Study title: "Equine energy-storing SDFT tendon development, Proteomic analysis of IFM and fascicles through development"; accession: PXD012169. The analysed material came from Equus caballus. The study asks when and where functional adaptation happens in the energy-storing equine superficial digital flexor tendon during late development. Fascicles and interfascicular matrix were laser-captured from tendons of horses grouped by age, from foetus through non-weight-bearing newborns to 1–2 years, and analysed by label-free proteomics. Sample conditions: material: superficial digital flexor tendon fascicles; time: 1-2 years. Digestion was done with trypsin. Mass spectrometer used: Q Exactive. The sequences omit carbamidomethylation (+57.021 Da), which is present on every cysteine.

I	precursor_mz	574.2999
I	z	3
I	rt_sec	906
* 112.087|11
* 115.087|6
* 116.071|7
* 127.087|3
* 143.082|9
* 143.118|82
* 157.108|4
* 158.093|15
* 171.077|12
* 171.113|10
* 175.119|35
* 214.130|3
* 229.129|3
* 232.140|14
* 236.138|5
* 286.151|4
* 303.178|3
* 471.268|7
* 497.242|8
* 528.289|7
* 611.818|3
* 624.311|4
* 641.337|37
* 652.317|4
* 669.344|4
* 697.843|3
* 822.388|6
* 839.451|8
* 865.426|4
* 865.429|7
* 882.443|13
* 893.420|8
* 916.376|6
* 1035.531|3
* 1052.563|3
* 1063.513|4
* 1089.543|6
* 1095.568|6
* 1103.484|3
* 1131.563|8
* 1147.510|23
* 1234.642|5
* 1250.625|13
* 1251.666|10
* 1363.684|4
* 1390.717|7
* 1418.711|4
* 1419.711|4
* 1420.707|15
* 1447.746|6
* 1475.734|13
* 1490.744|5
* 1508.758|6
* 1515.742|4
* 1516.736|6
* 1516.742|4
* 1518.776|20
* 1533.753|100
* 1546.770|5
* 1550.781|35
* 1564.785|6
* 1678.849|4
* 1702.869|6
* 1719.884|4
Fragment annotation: y1 +R (175.119) | y3 +GA (303.178) | y5 +PA (471.268) | y5 2+ (236.138) | y6 +G (528.289) | y7 +P[Oxidation] (641.337) | y10 +P[Oxidation]GA (882.443) | y12 +GR (1095.568) | y13 +R (1251.666) | y16 +P[Oxidation]GE (1550.781) | b2 +GL (171.113) | b8 (839.451) | b13 (1250.625) | b15 +PA (1418.711) | b16 +G (1475.734) | b17 +A (1546.770) | y1-H2O (157.108) | y1-NH3 (158.093) | y2-NH3 (229.129) | y3-NH3 (286.151) | y7-NH3 (624.311) | y13-NH3 (1234.642) | y14-NH3 (1363.684) | y15-H2O (1419.711) | y15-NH3 (1420.707) | y16-NH3 (1533.753) | a2 (143.118) | a15 (1390.717) | a16 (1447.746) | a17 (1518.776) | int(P[Oxidation]G-CO) (143.082) | int(P[Oxidation]G) (171.077) | int(RG) (214.130) | int(P[Oxidation]GERGR) (669.344) | R-NH3 immonium (112.087)
Putative peptide: GLP[Oxidation]GERGRP[Oxidation]GAP[Oxidation]GPAGAR
Estimated confidence: 75%